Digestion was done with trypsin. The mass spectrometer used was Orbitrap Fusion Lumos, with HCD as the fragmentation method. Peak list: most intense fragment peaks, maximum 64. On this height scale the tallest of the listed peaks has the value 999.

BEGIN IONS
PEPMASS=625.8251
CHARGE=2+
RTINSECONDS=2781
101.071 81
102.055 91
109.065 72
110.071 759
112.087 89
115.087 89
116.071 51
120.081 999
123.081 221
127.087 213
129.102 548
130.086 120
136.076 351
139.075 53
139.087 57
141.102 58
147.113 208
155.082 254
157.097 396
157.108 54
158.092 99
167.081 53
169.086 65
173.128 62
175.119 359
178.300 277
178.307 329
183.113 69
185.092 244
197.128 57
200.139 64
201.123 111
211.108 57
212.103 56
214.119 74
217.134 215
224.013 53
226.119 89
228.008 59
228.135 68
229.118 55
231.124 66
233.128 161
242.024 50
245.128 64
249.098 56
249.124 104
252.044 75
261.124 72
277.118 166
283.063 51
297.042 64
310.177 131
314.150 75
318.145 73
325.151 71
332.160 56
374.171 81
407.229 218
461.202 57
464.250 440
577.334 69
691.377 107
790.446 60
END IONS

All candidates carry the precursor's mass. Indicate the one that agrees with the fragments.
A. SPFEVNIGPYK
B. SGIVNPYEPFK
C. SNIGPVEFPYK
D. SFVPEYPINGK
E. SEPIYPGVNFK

A, which is SPFEVNIGPYK. Per candidate, the matched b and y ions number 10 for A, 1 for B, 3 for C, 2 for D and 1 for E.

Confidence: 0.99
Ions assigned: 102.055 Imm-E; 120.081 Imm-F; 129.102 y1-H2O; 130.086 y1-NH3; 136.076 Imm-Y; 147.113 y1; 157.097 a2; 167.081 b2-H2O; 185.092 b2; 310.177 y2; 314.150 b3-H2O; 318.145 int GPY; 332.160 b3; 374.171 int PFE; 407.229 y3; 461.202 b4; 464.250 y4; 577.334 y5; 691.377 y6; 790.446 y7